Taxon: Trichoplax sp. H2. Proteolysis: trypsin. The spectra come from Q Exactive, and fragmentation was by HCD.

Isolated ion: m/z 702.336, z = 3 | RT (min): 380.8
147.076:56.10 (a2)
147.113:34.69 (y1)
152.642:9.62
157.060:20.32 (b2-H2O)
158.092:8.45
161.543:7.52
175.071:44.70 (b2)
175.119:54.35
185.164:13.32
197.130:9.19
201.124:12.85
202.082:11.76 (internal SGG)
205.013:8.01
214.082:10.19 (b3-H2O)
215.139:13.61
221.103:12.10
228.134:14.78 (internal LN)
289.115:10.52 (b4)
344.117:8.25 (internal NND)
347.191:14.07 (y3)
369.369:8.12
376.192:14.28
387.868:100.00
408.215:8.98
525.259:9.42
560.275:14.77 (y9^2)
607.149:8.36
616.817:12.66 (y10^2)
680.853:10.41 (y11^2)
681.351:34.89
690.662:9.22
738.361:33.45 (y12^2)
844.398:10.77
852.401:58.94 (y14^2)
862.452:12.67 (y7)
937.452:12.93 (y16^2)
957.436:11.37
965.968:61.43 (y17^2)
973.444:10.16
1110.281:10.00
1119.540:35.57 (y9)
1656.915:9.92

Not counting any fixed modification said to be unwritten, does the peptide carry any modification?
No, none to report.

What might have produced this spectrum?
SSGGLNNDQIEQMIRDAEK
Conf.: very strong

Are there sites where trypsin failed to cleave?
The number of missed sites is 1: after R15.

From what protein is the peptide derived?
Uncharacterized protein (TRIADDRAFT_64372, B3SBY2, Trichoplax adhaerens), residues 477 to 495.

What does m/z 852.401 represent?
The ion y14^2 gives the peak at m/z 852.401; it corresponds to the last 14 residues (NNDQIEQMIRDAEK), charge 2+.

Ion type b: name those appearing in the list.
b2 and b4.